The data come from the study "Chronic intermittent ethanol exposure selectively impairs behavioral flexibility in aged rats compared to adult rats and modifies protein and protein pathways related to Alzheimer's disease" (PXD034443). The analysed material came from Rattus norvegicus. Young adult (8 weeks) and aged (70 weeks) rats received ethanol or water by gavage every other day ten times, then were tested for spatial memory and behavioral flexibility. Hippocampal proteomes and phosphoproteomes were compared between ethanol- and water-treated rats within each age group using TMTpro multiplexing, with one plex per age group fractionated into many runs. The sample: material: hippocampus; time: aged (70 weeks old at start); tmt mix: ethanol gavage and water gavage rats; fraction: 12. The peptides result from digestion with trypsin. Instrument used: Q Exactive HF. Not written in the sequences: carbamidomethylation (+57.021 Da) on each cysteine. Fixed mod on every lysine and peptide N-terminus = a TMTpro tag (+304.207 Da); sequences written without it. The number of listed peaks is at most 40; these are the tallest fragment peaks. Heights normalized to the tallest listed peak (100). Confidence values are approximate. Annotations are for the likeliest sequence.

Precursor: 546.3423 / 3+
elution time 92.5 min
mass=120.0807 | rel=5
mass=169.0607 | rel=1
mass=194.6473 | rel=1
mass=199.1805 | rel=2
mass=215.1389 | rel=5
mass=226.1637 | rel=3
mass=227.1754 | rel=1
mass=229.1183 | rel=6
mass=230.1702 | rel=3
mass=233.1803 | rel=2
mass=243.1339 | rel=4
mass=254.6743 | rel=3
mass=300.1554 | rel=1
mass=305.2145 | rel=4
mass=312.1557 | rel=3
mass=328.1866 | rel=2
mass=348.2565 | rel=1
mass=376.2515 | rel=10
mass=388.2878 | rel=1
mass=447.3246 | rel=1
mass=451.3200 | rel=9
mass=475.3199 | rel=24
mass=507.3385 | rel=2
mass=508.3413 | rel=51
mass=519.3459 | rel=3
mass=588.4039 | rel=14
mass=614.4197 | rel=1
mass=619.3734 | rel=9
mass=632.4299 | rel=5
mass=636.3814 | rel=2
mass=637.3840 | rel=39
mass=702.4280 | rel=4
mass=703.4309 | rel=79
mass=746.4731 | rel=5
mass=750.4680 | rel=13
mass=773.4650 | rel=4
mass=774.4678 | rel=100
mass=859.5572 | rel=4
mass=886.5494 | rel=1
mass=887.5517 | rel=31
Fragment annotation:
451.3200 → y1
226.1637 → y1++
508.3413 → y2
254.6743 → y2++
637.3840 → y3
750.4680 → y4
376.2515 → b1
475.3199 → b2
588.4039 → b3
703.4309 → b4
774.4678 → b5
887.5517 → b6
619.3734 → y3-H2O
348.2565 → a1
447.3246 → a2
746.4731 → a5
859.5572 → a6
199.1805 → LL-CO internal
215.1389 → LE-CO internal
227.1754 → LL internal
229.1183 → LD internal
243.1339 → LE internal
300.1554 → LDA internal
328.1866 → VLD internal
305.2145 → intact tag
Candidate sequences:
1) AVLDALLEGK (99%)
Formula: C62[13C]14H131N13[15N]4O21
Calculated mass: 1636.0057 Da
Precursor error: -0.4 ppm
Intensity explained: 91%
Cleavages seen: 9 of 9
Observed mass: 1636.005 Da
Residues whose order the peaks leave open: none